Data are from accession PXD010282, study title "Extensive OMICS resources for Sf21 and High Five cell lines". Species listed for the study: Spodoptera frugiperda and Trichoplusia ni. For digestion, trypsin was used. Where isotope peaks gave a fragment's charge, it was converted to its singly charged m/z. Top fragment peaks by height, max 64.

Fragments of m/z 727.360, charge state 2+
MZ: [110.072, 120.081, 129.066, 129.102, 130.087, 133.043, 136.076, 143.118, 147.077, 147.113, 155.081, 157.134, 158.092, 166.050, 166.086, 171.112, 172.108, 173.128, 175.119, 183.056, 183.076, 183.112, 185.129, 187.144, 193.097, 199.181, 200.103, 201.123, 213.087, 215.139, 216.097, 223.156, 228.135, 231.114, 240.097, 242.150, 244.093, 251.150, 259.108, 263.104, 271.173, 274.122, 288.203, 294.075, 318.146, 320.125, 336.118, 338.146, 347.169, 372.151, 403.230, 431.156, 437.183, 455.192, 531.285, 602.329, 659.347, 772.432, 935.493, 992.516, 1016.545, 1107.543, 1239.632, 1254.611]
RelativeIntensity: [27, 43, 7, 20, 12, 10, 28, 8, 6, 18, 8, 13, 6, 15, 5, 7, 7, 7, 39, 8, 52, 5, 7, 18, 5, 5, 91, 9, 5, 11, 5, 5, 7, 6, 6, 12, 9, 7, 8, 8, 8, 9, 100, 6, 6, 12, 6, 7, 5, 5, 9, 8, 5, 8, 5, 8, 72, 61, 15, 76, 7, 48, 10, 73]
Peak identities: 175.119: y1 | 288.203: y2 | 403.230: y3 | 531.285: y4 | 602.329: y5 | 659.347: y6 | 772.432: y7 | 935.493: y8 | 992.516: y9 | 200.103: b2 | 347.169: b3 | 158.092: y1-NH3 | 271.173: y2-NH3 | 183.076: b2-NH3 | 172.108: a2 | 129.066: GA internal | 143.118: LG-CO internal | 171.112: LG internal | 216.097: QD-CO internal | 242.150: LGA internal | 244.093: QD internal | 372.151: GAQD internal | 120.081: immonium F | 136.076: immonium Y
Peptide call: AQFNGYLGAQDLR as its M+1 isotope (confidence 0.85) / other (confidence 0.15)
Modifications: none
Chemical formula: C64H97N19O20
Theoretical neutral mass: 1451.7157 Da
Cleavages seen: 11 of 12
Stretches of unproven order: A1-Q2